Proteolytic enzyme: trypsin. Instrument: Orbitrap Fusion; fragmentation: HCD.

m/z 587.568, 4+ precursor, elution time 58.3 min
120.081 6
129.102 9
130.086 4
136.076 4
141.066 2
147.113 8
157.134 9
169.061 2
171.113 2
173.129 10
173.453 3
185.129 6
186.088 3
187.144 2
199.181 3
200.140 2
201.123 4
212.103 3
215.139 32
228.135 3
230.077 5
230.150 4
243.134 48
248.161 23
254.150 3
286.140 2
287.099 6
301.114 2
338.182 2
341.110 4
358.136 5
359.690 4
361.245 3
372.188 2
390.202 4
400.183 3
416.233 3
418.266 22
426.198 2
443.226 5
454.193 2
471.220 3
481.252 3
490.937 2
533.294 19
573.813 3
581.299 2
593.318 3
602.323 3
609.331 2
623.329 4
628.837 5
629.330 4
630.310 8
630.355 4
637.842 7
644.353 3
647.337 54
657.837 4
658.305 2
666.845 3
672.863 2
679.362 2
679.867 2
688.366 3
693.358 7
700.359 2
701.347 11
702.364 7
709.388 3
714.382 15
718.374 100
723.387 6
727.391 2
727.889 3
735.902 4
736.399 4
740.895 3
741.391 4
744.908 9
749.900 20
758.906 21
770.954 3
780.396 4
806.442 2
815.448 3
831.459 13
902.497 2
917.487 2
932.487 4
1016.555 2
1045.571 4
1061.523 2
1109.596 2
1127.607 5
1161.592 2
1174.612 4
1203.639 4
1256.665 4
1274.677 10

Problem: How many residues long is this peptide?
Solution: Residue count: 22.

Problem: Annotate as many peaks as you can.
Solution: 147.11: y1, 248.16: y2, 361.25: y3, 418.27: y4, 533.29: y5, 647.34: y6, 718.37: y7, 359.69: y7++, 831.46: y8, 416.23: y8++, 902.50: y9, 243.13: b2, 390.20: b3, 1061.52: b9, 1174.61: b10, 644.35: b11++, 672.86: b12++, 723.39: b13++, 758.91: b14++, 815.45: b15++, 129.10: y1-H2O, 130.09: y1-NH3, 230.15: y2-H2O, 201.12: y4-NH3++, 629.33: y6-H2O, 630.31: y6-NH3, 700.36: y7-H2O, 701.35: y7-NH3, 372.19: b3-H2O, 714.38: b13-H2O++, 749.90: b14-H2O++, 806.44: b15-H2O++, 215.14: a2, 157.13: AI-CO internal, 171.11: IG internal, 185.13: AI internal, 186.09: AN internal, 200.14: NL-CO internal, 228.14: NL internal, 230.08: ND internal, 286.14: DGI internal, 287.10: NDG internal, 301.11: AND internal, 358.14: ANDG internal, 400.18: NDGI internal, 120.08: F immonium

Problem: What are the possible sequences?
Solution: IEFGKDKENLIGTAIANDGITK (confidence 0.99)

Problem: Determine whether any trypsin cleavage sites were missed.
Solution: 2 altogether: after K5 and K7.

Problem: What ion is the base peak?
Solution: m/z 718.374 is identified as y7, representing the last 7 residues (ANDGITK), charge 1+.

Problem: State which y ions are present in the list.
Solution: y1, y2, y3, y4, y5, y6, y7, y8 and y9.